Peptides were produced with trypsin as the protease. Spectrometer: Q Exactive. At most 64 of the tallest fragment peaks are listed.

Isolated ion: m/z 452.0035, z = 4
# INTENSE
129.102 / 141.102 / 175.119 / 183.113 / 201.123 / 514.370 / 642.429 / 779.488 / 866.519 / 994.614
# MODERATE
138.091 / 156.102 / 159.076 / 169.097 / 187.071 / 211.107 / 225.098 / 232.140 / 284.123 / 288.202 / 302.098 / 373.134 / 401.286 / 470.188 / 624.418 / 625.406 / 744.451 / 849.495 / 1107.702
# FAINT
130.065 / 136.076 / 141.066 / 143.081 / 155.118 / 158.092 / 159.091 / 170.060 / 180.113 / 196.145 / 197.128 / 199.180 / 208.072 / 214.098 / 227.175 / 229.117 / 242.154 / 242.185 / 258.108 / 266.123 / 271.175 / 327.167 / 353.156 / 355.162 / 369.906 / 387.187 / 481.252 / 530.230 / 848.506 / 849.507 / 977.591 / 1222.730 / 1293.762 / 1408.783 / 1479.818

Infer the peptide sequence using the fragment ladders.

The precursor appears at m/z 452.0035 with charge 4+; its neutral mass is 1803.985 Da.

y series | from C-terminus | start H2O + H+ (19.018):
y1 175.119: +156.101 = R
y2 288.202: +113.083 = L/I
y3 401.286: +113.084 = L/I
y4 514.370: +113.084 = L/I
y5 642.429: +128.059 = Q
y6 779.488: +137.059 = H
y7 866.519: +87.031 = S
y8 994.614: +128.095 = K
y9 1107.702: +113.088 = L/I
y10 1222.730: +115.028 = D
y11 1293.762: +71.032 = A
y12 1408.783: +115.021 = D
y13 1479.818: +71.035 = A
From the last y ion to the whole peptide (MH+): 325.17 = an unread stretch

Putting the steps together: [325.17 Da]ADADLKSHQLLLR. This is not a full sequence. L is written for L/I.

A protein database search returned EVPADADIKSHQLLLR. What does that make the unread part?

Gap 325.17 -> EVP (325.164)
Whole peptide: calculated 1803.984 Da, measured 1803.985.

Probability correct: 99%
Peak identities: 141.10 (int PA-CO); 158.09 (y1-NH3); 159.08 (int AD-CO); 169.10 (int PA); 175.12 (y1); 187.07 (int AD); 197.13 (int VP); 199.18 (int LL-CO); 201.12 (a2); 211.11 (b2-H2O); 225.10 (int SH); 227.18 (int LL); 229.12 (b2); 242.19 (int IK); 258.11 (int ADA); 266.12 (int HQ); 271.18 (y2-NH3); 284.12 (int PAD); 288.20 (y2); 302.10 (int DAD); 353.16 (int SHQ); 355.16 (int PADA); 369.91 (y9(3+)); 373.13 (int ADAD); 401.29 (y3); 470.19 (int PADAD); 481.25 (int KSHQ); 514.37 (y4); 625.41 (y5-NH3); 642.43 (y5); 779.49 (y6); 848.51 (y7-H2O); 849.50 (y7-NH3); 866.52 (y7); 977.59 (y8-NH3); 994.61 (y8); 1107.70 (y9); 1222.73 (y10); 1293.76 (y11); 1408.78 (y12); 1479.82 (y13)